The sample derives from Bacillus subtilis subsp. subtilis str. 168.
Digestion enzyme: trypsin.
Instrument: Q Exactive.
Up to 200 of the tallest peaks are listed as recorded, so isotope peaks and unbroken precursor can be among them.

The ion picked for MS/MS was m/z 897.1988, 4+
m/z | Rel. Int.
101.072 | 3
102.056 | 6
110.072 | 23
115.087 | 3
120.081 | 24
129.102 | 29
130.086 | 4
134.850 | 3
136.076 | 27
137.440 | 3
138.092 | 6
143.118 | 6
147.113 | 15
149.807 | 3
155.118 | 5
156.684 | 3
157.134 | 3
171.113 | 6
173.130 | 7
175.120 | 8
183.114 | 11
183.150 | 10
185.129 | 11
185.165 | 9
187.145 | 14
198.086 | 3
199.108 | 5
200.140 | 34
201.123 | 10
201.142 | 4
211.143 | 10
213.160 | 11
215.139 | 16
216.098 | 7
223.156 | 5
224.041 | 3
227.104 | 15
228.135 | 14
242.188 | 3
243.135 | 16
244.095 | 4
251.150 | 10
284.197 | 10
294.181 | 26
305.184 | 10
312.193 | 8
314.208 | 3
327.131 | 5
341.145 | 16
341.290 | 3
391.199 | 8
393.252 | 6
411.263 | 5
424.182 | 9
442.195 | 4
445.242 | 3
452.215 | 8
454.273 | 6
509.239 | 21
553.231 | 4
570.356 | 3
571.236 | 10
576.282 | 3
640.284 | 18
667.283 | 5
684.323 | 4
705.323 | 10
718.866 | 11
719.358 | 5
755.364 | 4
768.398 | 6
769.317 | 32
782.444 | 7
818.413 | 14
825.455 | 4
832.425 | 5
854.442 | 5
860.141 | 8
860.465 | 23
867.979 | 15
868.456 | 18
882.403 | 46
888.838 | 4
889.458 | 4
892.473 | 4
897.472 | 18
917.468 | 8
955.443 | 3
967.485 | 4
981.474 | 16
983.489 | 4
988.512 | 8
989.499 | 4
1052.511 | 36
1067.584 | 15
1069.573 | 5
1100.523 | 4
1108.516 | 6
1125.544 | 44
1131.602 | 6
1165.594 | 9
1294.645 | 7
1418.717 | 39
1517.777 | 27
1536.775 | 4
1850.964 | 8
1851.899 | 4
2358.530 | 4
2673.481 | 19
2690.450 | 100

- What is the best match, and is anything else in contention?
  TGGNFNNHIGLPLTVLAMPENTEIAVLEMGM(ox)SAK (0.99)

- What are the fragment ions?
  882.403 = y_8 | 1125.544 = b_11 | 1418.717 = b_14-H2O | 1052.511 = y_10 | 200.140 = y_2-H2O | 769.317 = y_7 | 129.102 = y_1-H2O | 1517.777 = b_15-H2O | 294.181 = internal PLT-H2O | 120.081 = imm F | 860.465 = b_17²⁺ | 110.072 = imm H | 509.239 = y_5 | 640.284 = y_6 | 341.145 = internal PEN | 981.474 = y_9 | 147.113 = y_1 | 818.413 = y_8-CH4SO | 718.866 = b_14²⁺ | 201.123 = y_2-NH3 | 284.197 = internal IGL | 571.236 = internal PENTE | 305.184 = y_3 | 705.323 = y_7-CH4SO | 1165.594 = y_11 | 988.512 = y_10-CH4SO | 312.193 = internal PLT | 1850.964 = b_18 | 452.215 = y_4 | 917.468 = b_18-NH3²⁺ | 216.098 = b_3 | 1294.645 = y_12 | 102.056 = imm E | 768.398 = b_15²⁺ | 1108.516 = b_11-NH3 | 411.263 = internal PLTV | 755.364 = y_14²⁺ | 684.323 = internal PENTEI | 130.086 = y_1-NH3 | 201.142 = y_2-H2O iso1 | 442.195 = internal PENT | 955.443 = b_9 | 576.282 = y_6-CH4SO | 198.086 = b_3-H2O | 314.208 = internal LTV | 445.242 = y_5-CH4SO